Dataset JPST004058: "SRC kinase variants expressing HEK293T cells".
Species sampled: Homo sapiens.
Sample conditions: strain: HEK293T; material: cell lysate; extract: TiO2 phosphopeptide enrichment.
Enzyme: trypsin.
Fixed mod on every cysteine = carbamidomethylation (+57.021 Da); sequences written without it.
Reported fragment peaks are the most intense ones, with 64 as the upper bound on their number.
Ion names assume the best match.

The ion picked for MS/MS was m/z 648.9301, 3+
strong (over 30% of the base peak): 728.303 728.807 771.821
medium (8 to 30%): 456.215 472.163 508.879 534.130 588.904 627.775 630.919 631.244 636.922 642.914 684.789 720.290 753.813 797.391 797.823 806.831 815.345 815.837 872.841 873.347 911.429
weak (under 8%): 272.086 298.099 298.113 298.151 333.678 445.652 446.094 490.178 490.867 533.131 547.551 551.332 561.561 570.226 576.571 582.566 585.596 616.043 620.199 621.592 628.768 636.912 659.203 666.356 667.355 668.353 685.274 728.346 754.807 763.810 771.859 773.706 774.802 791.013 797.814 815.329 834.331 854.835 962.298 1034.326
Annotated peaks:
551.332 y(4)
666.356 y(5)
333.678 y(5)^2
797.391 y(6)
911.429 y(7)
456.215 y(7)^2
684.789 y(10)^2
728.303 y(11)^2
771.821 y(12)^2
815.329 y(13)^2
872.841 y(14)^2
490.178 b(5)
1034.326 b(9)
806.831 y(13)-17^2
298.099 b(3)-18
472.163 b(5)-18
642.914 precursor-18^3
446.094 internal SDY[Phospho]
728.807 y(11)^2 iso1
873.347 y(14)^2 iso1
Sequences that fit:
  EADSSSDY[Phospho]VNMDFTKR, almost certain
Modifications: phosphorylation on Y8 | Molecular formula: C77H118N21O34PS | Theoretical neutral mass: 1943.7608 Da | Error: +3.9 ppm | Explained intensity: 55% | Bonds covered: 9 of 15 | Species: Homo sapiens | Neutral mass: 1943.768 Da | Stretches of unproven order: E1-A2, D7-V9, F13-R16